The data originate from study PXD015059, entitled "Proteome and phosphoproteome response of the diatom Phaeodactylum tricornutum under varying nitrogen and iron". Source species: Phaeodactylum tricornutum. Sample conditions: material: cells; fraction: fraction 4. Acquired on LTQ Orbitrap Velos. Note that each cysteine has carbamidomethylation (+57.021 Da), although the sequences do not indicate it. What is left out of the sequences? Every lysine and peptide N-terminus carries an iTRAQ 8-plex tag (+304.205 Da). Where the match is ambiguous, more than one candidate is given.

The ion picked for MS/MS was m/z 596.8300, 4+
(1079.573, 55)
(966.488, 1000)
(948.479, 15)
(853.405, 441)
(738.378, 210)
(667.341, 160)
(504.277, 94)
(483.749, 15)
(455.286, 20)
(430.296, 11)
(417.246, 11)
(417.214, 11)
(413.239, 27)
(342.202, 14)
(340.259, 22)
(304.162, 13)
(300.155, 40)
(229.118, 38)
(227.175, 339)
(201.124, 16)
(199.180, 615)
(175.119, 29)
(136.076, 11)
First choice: no reliable match